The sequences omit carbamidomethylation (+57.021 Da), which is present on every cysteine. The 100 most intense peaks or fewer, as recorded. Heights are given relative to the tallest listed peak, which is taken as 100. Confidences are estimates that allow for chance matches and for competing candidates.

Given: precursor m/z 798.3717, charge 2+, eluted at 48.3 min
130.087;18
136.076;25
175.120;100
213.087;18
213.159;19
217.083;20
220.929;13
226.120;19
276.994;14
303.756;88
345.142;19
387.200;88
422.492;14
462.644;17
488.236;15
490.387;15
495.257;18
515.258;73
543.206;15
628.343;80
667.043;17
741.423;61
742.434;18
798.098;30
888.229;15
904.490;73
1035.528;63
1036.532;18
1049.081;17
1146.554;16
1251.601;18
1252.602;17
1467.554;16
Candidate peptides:
* GGETSEMYLIQPDR | 0.99
Precursor error: -0.5 ppm; Matched intensity: 68%; Taxon: Equus caballus; Precursor neutral mass: 1594.729 Da; Cleavage: one end was not made by the enzyme; Stretches of unproven order: G1-T4, S5-E6, P12-D13
Fragment matches: 175.120 [y1]; 387.200 [y3]; 515.258 [y4]; 628.343 [y5]; 741.423 [y6]; 904.490 [y7]; 1035.528 [y8]; 1251.601 [y10]; 345.142 [b4]; 1146.554 [y9-H2O]; 543.206 [b6-H2O]; 213.087 [int PD]; 217.083 [int SE]; 226.120 [int QP]; 136.076 [immonium Y]; 1036.532 [y8 M+1]; 1252.602 [y10 M+1]

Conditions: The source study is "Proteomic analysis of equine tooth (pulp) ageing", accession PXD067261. Species: Equus caballus. Conditions of this sample: material: dental pulp of cheek tooth; extract: guanidine hydrochloride extract. Cleaved with trypsin. Instrument of acquisition: Q Exactive HF.